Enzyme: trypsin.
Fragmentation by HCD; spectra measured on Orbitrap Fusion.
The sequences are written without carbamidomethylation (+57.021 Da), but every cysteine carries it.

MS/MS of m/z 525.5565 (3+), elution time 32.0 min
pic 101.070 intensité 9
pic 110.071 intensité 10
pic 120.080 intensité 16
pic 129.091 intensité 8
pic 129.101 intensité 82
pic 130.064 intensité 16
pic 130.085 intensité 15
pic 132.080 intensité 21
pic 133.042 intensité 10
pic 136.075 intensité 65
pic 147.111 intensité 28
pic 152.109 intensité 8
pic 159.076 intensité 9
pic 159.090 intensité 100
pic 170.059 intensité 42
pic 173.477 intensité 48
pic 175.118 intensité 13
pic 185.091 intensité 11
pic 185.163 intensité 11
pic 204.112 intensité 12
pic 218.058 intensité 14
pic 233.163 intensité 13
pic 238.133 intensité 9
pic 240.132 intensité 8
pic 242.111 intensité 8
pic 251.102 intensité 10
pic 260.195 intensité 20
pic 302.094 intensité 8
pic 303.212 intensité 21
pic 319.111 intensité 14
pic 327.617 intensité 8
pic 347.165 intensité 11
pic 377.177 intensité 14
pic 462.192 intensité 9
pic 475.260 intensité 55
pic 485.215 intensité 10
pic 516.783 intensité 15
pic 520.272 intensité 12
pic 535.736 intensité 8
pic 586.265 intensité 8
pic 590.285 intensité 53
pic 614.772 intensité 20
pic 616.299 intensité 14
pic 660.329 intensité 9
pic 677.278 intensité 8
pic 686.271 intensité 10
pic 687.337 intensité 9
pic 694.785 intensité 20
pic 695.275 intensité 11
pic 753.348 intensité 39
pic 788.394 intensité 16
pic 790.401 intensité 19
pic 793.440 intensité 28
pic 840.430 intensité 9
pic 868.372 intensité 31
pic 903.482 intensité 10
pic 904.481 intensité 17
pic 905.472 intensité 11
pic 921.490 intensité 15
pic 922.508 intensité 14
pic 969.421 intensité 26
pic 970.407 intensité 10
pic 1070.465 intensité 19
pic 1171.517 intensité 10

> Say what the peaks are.
147.111	y1
303.212	y2
152.109	y2^2
475.260	y4
238.133	y4^2
590.285	y5
753.348	y6
377.177	y6^2
868.372	y7
969.421	y8
485.215	y8^2
1070.465	y9
535.736	y9^2
1171.517	y10
586.265	y10^2
614.772	y11^2
694.785	y12^2
129.101	y1-H2O
130.085	y1-NH3
686.271	y12-NH3^2
159.076	internal GT
218.058	internal CG
133.042	C(cam) immonium
136.075	Y immonium
159.090	W immonium

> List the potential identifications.
WCGTTTDYDGDRK
How sure: confident, 99%
Close rivals: none found

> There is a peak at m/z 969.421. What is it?
The ion observed at m/z 969.421 is y8. It represents the last 8 residues (TDYDGDRK), charge 1+.